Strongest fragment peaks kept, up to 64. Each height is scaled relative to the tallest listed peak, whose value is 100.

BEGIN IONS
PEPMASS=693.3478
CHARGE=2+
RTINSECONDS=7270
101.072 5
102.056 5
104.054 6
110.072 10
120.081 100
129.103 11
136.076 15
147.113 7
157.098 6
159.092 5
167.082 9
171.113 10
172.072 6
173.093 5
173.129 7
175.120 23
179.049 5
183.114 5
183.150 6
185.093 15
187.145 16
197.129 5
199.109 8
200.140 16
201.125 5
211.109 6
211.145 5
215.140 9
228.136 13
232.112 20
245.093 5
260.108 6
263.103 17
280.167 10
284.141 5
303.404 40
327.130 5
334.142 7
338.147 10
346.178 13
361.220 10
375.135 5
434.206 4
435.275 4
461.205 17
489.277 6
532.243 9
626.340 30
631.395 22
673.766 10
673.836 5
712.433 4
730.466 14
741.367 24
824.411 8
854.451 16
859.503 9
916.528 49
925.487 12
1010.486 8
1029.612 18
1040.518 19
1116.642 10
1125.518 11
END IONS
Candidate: (fo)-GLFDALDHQSVR, probability 85%
Molecular formula: C60H92N18O20; Monoisotopic mass: 1384.6735 Da; Precursor error: +5.4 ppm; Intensity explained: 39%; Backbone bonds with an ion: 9 of 11; Observed mass: 1384.681 Da; Residues whose order the peaks leave open: G1-L2, S10-V11
What each peak is: {"175.120": "y1", "361.220": "y3", "489.277": "y4", "626.340": "y5", "741.367": "y6", "854.451": "y7", "925.487": "y8", "1040.518": "y9", "199.109": "b2", "346.178": "b3", "461.205": "b4", "532.243": "b5", "171.113": "a2", "334.142": "int. FDA", "101.072": "immonium Q", "110.072": "immonium H", "120.081": "immonium F"}

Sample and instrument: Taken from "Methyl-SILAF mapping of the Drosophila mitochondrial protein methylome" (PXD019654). Organism: Drosophila melanogaster. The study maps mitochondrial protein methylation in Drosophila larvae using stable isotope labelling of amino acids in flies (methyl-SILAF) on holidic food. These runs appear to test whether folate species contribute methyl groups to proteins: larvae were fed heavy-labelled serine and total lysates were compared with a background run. Protein digestion was performed with trypsin. Ion dissociation was performed by HCD.